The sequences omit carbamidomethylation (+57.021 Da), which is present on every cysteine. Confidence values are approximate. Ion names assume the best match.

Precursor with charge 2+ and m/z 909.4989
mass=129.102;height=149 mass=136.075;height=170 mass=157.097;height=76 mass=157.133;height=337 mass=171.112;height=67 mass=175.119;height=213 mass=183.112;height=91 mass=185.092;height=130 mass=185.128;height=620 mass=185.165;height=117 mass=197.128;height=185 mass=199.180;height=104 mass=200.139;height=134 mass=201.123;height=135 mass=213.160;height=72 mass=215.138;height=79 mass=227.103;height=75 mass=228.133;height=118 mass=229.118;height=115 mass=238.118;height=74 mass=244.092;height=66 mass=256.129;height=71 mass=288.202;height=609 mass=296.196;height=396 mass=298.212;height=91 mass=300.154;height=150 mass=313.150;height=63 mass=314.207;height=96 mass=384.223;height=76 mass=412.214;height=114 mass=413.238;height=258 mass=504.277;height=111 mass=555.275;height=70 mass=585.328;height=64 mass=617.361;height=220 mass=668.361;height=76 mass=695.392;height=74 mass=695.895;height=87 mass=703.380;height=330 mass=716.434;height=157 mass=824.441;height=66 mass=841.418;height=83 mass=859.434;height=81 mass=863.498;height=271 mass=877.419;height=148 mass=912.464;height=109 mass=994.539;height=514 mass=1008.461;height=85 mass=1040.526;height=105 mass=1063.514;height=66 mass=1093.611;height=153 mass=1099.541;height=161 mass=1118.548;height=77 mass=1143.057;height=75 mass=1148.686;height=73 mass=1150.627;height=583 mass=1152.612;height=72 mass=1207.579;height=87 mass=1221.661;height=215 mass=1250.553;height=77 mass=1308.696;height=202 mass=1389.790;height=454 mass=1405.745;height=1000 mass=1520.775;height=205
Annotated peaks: {"internal GV-28": 129.102, "internal GV": 157.097, "a2": 157.133, "y1": 175.119, "internal PS": 185.092, "b2": 185.128, "internal VL-28": 185.165, "internal LT-18": 197.128, "internal LD-28": 201.123, "internal VL": 213.160, "internal LT": 215.138, "internal AGV": 228.133, "internal LD": 229.118, "internal PSA-18": 238.118, "internal PSA": 256.129, "y2": 288.202, "internal VLT-18": 296.196, "b3": 298.212, "internal ALD": 300.154, "internal PSAG": 313.150, "internal VLT": 314.207, "b4": 413.238, "y4": 504.277, "y5": 617.361, "b7": 668.361, "y13(2+)": 703.380, "y6": 716.434, "y7": 863.498, "y8": 994.539, "y9": 1093.611, "y10": 1150.627, "y11": 1221.661, "y12": 1308.696, "y13": 1405.745, "y14": 1520.775}
Top candidate: LALDPSAGVMFVLTDIR
Est. probability: 0.99
Close rivals: none found
Error: +4.1 ppm; Matched intensity: 73%; Bond coverage: 14 of 16; Observed mass: 1816.983 Da; Stretches of unproven order: L1-A2, T14-D15

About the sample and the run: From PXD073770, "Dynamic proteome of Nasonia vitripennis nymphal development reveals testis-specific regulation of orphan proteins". The biological source of the sample is Nasonia vitripennis. Cleavage enzyme: trypsin. The measurements were made on Q Exactive HF.